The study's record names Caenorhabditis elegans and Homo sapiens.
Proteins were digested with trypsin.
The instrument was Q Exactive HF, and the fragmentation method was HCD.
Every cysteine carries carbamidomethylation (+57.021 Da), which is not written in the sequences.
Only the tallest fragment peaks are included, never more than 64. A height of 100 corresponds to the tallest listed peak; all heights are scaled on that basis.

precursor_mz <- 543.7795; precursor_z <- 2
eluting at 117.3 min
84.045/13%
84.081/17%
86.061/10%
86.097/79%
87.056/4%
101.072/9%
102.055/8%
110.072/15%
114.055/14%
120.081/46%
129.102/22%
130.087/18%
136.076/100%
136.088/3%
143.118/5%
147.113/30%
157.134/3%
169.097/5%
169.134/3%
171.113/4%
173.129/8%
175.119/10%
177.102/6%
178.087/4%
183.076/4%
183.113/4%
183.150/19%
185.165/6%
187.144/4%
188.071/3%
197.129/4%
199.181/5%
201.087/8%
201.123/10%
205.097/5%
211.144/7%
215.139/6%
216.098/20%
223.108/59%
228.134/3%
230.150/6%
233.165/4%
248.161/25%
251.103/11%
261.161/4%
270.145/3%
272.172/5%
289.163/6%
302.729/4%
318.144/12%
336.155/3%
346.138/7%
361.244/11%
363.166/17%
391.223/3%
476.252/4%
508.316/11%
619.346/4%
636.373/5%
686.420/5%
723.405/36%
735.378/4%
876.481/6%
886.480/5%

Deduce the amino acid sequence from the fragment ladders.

With a charge of 2+, the precursor at m/z 543.7795 amounts to 1085.544 Da as a neutral molecule.

From a start of water plus a proton (19.018), the y ions read from the C-terminal end:
y1 147.113: +128.095 = K
y2 248.161: +101.048 = T
y3 361.244: +113.083 = L/I
y4 508.316: +147.072 = F
y5 636.373: +128.057 = Q
y6 723.405: +87.032 = S
Going from the last y ion to the whole peptide (MH+): 363.15 = an unread stretch

For the b series, read from the N-terminus and start from a proton (1.007):
b1 114.055: +113.048 = A with the terminal +42.01
b2 201.087: +87.032 = S

The complement of y 723.405 lies 163.07 from b 201.087: Y

The matched peptide is [Acetyl]-ASYSQFLTK, calculated mass 1085.539 Da. The masses do not tell L from I, so that choice is not read from the ladders.

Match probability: 99%
Peak annotations: 136.076 (imm Y) | 86.097 (imm L/I) | 223.108 (internal SY-CO) | 120.081 (imm F) | 723.405 (y6) | 147.113 (y1) | 248.161 (y2) | 129.102 (y1-H2O) | 216.098 (internal SQ) | 130.087 (y1-NH3) | 84.081 (imm K-NH3) | 363.166 (internal SQF) | 114.055 (b1) | 84.045 (imm Q-NH3) | 508.316 (y4) | 251.103 (internal SY) | 361.244 (y3) | 86.061 (a1) | 101.072 (imm Q) | 201.087 (b2) | 346.138 (b3-H2O) | 215.139 (internal LT) | 230.150 (y2-H2O) | 636.373 (y5) | 233.165 (internal FL-CO) | 261.161 (internal FL) | 619.346 (y5-NH3) | 476.252 (internal SQFL) | 197.129 (internal LT-H2O) | 183.076 (b2-H2O) | 187.144 (internal LT-CO) | 336.155 (a3)